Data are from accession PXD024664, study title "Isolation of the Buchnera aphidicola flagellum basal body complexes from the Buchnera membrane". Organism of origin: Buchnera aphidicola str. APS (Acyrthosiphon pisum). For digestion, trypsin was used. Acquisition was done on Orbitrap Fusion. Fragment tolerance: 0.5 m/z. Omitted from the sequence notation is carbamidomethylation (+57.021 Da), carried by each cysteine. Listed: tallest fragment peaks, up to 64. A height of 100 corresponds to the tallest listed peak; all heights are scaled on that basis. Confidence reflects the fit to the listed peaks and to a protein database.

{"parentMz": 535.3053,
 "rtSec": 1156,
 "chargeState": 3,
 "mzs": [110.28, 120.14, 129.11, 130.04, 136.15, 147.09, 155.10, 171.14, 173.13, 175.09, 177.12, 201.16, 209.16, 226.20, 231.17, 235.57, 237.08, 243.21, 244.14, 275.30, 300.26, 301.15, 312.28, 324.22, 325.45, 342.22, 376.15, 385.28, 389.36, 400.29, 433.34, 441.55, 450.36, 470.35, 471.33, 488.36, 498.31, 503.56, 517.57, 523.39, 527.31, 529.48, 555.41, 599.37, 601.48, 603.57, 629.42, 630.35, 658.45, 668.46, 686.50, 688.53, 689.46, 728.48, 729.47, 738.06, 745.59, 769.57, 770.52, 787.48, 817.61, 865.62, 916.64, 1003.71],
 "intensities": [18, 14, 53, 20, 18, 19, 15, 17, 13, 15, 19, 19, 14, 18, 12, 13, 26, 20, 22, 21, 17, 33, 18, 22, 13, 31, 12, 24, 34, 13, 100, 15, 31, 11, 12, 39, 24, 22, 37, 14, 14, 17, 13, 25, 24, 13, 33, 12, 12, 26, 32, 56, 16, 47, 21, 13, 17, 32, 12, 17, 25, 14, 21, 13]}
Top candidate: IRDITSTESLVNKK (very high, 99%)
Modifications: none
Theoretical neutral mass: 1602.8941 Da
Bonds covered: 11 of 13
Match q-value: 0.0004
Protein match: Flagellar motor switch protein FliM (fliM, P57182)
Protein positions: 119-132
Neutral mass: 1602.894 Da
Stretches of unproven order: I1-D3
Peak annotations:
147.09 → y1
275.30 → y2
389.36 → y3
488.36 → y4
601.48 → y5
688.53 → y6
817.61 → y7
503.56 → y9++
385.28 → b3
498.31 → b4
300.26 → b5++
686.50 → b6
787.48 → b7
916.64 → b8
1003.71 → b9
129.11 → y1-H2O
471.33 → y4-NH3
658.45 → a6
470.35 → y4-H2O or a4
599.37 → b5 or b11-H2O++
529.48 → p-H2O+++
689.46 → y6 M+1